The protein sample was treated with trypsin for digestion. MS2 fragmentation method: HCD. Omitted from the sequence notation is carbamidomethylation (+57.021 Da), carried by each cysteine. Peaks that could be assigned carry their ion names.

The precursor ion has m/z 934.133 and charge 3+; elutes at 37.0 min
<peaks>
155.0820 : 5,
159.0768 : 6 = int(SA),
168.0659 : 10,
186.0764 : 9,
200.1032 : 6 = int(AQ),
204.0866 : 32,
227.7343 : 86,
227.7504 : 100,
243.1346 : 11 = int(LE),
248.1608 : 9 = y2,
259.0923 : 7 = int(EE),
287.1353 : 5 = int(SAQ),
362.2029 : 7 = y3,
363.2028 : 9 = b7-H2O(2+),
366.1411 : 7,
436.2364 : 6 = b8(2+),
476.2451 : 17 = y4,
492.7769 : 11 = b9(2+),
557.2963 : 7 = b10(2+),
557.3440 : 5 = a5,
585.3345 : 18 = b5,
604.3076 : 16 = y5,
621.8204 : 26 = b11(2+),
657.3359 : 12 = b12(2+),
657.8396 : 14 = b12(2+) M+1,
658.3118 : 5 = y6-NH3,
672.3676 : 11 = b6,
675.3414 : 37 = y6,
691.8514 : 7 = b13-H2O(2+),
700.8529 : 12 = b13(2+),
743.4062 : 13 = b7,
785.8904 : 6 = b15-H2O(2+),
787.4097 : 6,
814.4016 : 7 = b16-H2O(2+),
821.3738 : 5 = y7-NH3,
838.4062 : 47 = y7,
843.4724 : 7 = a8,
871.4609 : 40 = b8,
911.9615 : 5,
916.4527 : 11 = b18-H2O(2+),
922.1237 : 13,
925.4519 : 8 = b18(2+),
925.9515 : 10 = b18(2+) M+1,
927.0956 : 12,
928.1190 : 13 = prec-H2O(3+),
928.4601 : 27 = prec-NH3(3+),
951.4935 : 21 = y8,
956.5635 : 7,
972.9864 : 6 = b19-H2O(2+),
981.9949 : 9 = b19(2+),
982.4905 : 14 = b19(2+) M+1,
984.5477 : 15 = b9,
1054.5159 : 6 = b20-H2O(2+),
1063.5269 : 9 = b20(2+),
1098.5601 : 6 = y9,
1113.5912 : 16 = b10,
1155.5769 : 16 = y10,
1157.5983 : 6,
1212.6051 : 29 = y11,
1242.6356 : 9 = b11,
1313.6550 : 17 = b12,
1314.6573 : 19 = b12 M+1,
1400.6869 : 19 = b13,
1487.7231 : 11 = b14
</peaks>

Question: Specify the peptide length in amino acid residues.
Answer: A total of 26 residues.

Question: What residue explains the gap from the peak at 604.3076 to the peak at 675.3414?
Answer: Observed 71.0338, residue mass 71.0371, matched to alanine (A).

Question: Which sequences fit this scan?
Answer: RVESISAQLEEASSTGGFLYAQNNTK
Posterior probability: 99%

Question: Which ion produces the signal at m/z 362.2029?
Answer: m/z: 362.2029 | Ion: y3 | Description: the last 3 residues (NTK), charge 1+

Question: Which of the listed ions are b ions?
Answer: b5, b6, b7, b8, b9, b10, b11, b12, b13, b14, b18, b19 and b20.

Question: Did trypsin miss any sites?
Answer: Missed cleavages: 1; C-terminal to R1.